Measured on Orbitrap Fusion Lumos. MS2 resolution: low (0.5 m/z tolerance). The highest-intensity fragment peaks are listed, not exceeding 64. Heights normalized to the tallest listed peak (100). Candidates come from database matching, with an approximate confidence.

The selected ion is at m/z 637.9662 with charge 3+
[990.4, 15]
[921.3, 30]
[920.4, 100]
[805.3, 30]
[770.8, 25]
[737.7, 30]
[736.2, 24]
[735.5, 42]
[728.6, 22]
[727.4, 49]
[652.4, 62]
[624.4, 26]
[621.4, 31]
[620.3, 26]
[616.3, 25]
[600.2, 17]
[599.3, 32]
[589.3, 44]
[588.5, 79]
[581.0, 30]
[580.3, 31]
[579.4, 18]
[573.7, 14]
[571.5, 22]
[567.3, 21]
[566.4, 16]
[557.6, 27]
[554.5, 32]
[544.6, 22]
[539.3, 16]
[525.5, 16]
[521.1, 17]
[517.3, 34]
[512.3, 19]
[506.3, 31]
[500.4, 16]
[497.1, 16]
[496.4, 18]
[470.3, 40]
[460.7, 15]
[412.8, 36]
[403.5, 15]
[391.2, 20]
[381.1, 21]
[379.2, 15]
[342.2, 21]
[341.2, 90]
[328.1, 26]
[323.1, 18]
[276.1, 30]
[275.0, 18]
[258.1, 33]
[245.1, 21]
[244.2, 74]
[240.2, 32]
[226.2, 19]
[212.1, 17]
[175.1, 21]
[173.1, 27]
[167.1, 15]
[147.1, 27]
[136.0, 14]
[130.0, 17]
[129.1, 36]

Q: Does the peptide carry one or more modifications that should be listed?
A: Yes, the peptide is modified: phosphorylation on S12.

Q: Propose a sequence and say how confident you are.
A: {"RPTDEKPPADAS[+79.9663]PEPPK": "firm, 99%"}

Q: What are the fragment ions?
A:
920.4,y8
341.2,y3
244.2,y2
727.4,b6
470.3,y4 or b4
129.1,a1 or y1-H2O
412.8,b7 2+
599.3,b5
554.5,b10 2+
805.3,y7
921.3,y8 isotope
147.1,y1
624.4,b12-H3PO4 2+
567.3,y5
226.2,a2 or y2-H2O
496.4,y9 2+
600.2,b5 isotope
460.7,y8 2+